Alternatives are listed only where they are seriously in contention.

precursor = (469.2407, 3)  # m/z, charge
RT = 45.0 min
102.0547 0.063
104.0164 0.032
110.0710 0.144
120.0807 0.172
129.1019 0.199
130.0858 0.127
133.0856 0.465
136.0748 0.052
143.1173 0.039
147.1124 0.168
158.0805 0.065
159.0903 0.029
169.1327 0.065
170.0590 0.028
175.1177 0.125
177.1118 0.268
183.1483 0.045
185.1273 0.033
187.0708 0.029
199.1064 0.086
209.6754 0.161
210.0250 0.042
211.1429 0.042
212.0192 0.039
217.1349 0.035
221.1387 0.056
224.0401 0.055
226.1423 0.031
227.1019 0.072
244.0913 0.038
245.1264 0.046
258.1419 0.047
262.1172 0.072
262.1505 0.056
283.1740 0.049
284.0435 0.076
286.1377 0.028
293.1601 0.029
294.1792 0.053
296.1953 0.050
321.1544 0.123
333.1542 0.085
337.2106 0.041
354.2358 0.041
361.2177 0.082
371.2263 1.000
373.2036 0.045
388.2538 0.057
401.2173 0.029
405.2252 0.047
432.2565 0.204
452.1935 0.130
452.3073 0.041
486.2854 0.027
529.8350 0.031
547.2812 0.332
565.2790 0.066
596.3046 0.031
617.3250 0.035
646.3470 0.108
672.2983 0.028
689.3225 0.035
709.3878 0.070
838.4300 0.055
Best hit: FNAINEAVDAVSR
Match probability: 99%
Formula: C60H96N18O21 | Precursor error: +0.4 ppm | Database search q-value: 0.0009 | Measured neutral mass: 1404.700 Da
Interpreted peaks: {"102.0547": "immonium E", "120.0807": "immonium F", "175.1177": "y(1)", "245.1264": "y(2)-NH3", "258.1419": "internal-AVS", "262.1172": "b(2)", "262.1505": "y(2)", "286.1377": "internal-AVD", "333.1542": "b(3)", "361.2177": "y(3)", "432.2565": "y(4)", "547.2812": "y(5)", "646.3470": "y(6)", "672.2983": "b(6)-NH3", "689.3225": "b(6)"}

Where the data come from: Cleavage enzyme: trypsin. Instrument used: Q Exactive HF.